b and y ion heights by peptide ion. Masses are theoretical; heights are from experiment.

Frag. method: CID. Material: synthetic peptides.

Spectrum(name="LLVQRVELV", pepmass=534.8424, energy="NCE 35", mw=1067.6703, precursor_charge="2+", peaks={227.18: (15, "b2"), 231.17: (13, "y2"), 308.19: (1, "y5 2+"), 326.24: (5, "b3"), 355.24: (2, "b6 2+"), 360.21: (3, "y3"), 372.22: (1, "y6 2+"), 419.76: (21, "b7 2+"), 421.76: (19, "y7 2+"), 454.30: (4, "b4"), 459.28: (3, "y4"), 476.30: (100, "b8 2+"), 478.30: (7, "y8 2+"), 610.40: (8, "b5"), 615.38: (8, "y5"), 709.47: (14, "b6"), 743.44: (18, "y6"), 838.51: (47, "b7"), 842.51: (41, "y7"), 951.60: (11, "b8"), 955.59: (2, "y8")})

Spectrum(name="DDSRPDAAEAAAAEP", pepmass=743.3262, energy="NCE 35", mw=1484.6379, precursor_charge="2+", peaks={550.24: (1, "b11 2+"), 585.75: (8, "b12 2+"), 621.27: (19, "b13 2+"), 686.27: (100, "b6"), 957.39: (1, "b9"), 1028.43: (1, "b10"), 1099.47: (4, "b11"), 1170.50: (3, "b12"), 1241.54: (6, "b13"), 1370.62: (6, "y14")})

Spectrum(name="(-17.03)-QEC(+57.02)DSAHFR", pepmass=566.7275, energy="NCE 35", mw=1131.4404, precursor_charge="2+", peaks={175.12: (10, "y1"), 241.08: (17, "b2"), 309.16: (11, "y5 2+"), 322.19: (76, "y2"), 366.67: (6, "y6 2+"), 401.11: (35, "b3"), 446.69: (53, "y7 2+"), 459.25: (100, "y3"), 511.21: (3, "y8 2+"), 516.14: (22, "b4"), 530.28: (49, "y4"), 603.17: (21, "b5"), 617.32: (80, "y5"), 674.21: (2, "b6"), 732.34: (42, "y6"), 811.27: (48, "b7"), 892.37: (5, "y7"), 958.34: (16, "b8")})